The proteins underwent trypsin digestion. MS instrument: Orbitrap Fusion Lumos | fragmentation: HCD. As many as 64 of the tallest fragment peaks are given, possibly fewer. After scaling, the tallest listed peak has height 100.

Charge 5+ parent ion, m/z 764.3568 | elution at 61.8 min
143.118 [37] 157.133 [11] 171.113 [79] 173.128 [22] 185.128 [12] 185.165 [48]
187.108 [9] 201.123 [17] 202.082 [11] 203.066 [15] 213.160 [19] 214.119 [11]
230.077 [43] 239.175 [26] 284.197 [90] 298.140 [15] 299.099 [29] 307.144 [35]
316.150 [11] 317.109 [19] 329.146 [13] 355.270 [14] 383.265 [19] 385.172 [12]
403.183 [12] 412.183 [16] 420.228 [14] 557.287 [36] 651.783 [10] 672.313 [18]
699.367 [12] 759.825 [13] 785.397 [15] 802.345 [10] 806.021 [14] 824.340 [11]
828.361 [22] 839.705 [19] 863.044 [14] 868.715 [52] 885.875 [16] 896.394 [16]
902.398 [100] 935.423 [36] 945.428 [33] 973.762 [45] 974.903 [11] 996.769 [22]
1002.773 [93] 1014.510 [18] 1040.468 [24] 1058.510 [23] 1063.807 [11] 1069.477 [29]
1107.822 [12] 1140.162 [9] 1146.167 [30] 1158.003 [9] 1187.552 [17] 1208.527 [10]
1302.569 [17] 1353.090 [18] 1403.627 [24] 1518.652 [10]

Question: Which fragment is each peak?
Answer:
143.118 a2
157.133 internal AL-CO
171.113 b2
173.128 internal SL-CO
185.128 internal AL
185.165 internal LV-CO
201.123 internal SL
202.082 internal ND-CO
203.066 internal DS
213.160 internal LV
214.119 internal VN
230.077 internal ND
284.197 b3
298.140 internal DSL-H2O
299.099 internal NDS-H2O
307.144 y2
316.150 internal DSL
317.109 internal NDS
329.146 internal VND
355.270 a4
383.265 b4
403.183 internal DSLS
420.228 y3
557.287 y4
672.313 y5
699.367 b7
759.825 y12++
785.397 y6
806.021 y20+++
828.361 y13++
839.705 y21+++
868.715 y22+++
885.875 y14++
902.398 y23+++
935.423 y24+++
945.428 y7
973.762 y25+++
1002.773 y26+++
1014.510 b10
1040.468 y27+++
1058.510 y8
1069.477 y28+++
1107.822 y29+++
1158.003 y19++
1187.552 y9
1208.527 y20++
1302.569 y22++
1353.090 y23++
1403.627 y11
1518.652 y12

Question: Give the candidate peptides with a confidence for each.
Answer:
- VALVNDSLSDVTSTTSSRVDDHDSEEIC(cam)LDHLC(cam)K - confident

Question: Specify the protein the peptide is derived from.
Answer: Zinc finger CCCH-type antiviral protein 1 (ZC3HAV1, Q7Z2W4), residues 486 to 519.